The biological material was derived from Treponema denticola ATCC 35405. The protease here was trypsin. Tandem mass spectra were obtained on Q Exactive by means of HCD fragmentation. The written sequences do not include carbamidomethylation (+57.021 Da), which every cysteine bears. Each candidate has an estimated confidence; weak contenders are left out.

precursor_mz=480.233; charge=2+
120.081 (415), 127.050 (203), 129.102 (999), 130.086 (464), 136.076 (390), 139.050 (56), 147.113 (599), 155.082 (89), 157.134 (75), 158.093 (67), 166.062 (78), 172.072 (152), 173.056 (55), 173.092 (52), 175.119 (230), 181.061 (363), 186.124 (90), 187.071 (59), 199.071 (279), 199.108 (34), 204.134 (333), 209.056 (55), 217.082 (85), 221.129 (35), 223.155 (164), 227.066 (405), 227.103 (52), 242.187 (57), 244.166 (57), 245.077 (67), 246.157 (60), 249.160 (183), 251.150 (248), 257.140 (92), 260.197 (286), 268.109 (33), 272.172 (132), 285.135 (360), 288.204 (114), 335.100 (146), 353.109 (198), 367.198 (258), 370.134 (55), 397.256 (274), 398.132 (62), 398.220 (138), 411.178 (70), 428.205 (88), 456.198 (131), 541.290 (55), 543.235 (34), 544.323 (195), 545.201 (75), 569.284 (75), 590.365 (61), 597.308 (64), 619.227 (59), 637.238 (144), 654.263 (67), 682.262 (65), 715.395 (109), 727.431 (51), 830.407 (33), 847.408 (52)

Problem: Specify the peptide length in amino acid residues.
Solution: 8 residues.

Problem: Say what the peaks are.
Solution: {"147.113": "y1", "260.197": "y2", "397.256": "y3", "544.323": "y4", "715.395": "y6", "245.077": "b2", "129.102": "y1-H2O", "130.086": "y1-NH3", "242.187": "y2-H2O", "227.066": "b2-H2O", "398.132": "b4-H2O", "545.201": "b5-H2O", "682.262": "b6-H2O", "217.082": "a2", "398.220": "int(FHL)", "456.198": "int(GNFH)", "120.081": "Imm-F"}

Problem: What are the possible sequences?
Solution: EDGNFHLK (firm)

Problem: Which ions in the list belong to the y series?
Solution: y1, y2, y3, y4 and y6.

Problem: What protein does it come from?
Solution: Membrane protein, putative (TDE_2706, Q73J70), residues 428 to 435.

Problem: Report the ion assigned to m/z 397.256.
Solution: It is y3 at m/z 397.256: the last 3 residues (HLK), charge 1+.